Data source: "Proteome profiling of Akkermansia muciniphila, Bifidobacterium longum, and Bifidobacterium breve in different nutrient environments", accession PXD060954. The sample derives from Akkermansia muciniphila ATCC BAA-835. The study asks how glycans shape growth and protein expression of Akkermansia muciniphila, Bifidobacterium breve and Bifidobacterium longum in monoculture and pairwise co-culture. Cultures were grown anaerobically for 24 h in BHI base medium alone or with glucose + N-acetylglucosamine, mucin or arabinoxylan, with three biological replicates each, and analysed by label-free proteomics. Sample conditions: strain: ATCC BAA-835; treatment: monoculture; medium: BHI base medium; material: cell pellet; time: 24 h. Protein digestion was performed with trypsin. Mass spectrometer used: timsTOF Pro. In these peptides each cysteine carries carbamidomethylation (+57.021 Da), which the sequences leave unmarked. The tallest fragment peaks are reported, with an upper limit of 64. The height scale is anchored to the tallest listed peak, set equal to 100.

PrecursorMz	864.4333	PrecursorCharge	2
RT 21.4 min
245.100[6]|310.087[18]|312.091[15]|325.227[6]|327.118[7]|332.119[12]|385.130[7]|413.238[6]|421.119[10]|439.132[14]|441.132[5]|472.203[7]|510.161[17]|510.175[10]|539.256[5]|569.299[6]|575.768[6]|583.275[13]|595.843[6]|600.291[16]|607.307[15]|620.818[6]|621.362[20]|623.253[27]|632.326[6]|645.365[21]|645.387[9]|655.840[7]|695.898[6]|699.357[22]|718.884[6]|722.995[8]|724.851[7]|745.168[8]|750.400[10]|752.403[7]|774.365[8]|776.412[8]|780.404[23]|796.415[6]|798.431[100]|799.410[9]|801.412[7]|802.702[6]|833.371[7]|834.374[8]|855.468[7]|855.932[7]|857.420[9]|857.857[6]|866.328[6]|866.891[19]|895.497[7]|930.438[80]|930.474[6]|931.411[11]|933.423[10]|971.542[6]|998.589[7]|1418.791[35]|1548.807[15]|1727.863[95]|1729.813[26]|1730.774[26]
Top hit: VVKEENVPPILAEMC, probability 0.99
PTMs: only the fixed ones; Formula: C75H126N18O24S2; Monoisotopic mass: 1726.8634 Da; Precursor error: -6.6 ppm; Share of listed intensity explained: 49%; Organism: Akkermansia muciniphila
Peak annotations: 798.431: b7; 1727.863: p; 930.438: y8; 1418.791: b13; 623.253: y5; 699.357: b6; 621.362: internal PPILAE; 310.087: y2; 439.132: y3; 510.175: y4; 421.119: y3-H2O; 645.387: b12 2+; 895.497: b8; 855.932: p-NH3 2+; 472.203: internal EENV